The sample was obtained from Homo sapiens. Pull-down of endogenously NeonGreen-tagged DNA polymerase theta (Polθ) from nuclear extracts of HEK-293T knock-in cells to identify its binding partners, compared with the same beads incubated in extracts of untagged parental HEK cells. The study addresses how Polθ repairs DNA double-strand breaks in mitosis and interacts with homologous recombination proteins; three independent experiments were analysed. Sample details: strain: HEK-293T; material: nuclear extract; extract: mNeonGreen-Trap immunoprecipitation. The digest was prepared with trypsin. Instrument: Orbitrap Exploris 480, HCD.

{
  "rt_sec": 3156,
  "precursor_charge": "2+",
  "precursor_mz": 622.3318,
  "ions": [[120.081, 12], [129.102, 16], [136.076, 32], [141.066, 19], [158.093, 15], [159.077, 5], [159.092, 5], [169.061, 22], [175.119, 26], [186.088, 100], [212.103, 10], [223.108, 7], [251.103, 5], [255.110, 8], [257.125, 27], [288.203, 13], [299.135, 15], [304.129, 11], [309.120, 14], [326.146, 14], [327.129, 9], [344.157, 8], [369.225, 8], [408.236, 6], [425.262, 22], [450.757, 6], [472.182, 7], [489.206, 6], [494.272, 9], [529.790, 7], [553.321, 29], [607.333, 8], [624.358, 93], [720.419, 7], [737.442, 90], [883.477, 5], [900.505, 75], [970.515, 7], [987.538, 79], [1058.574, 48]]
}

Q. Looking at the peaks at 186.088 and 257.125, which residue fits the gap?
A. Difference 71.037, in line with alanine (A) (residue mass 71.037).

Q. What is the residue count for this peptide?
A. It has 11 residues.

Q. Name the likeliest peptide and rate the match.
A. ANASYLAQHLR
Est. probability: 0.99

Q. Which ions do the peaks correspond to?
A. 175.119 is y1, 288.203 is y2, 425.262 is y3, 553.321 is y4, 624.358 is y5, 737.442 is y6, 369.225 is y6(2+), 900.505 is y7, 450.757 is y7(2+), 987.538 is y8, 494.272 is y8(2+), 1058.574 is y9, 529.790 is y9(2+), 186.088 is b2, 257.125 is b3, 344.157 is b4, 408.236 is y3-NH3, 607.333 is y5-NH3, 720.419 is y6-NH3, 883.477 is y7-NH3, 970.515 is y8-NH3, 169.061 is b2-NH3, 326.146 is b4-H2O, 327.129 is b4-NH3, 489.206 is b5-H2O, 158.093 is a2, 141.066 is int(AS-H2O), 159.077 is int(AS), 223.108 is int(SY-CO), 251.103 is int(SY), 136.076 is imm. Y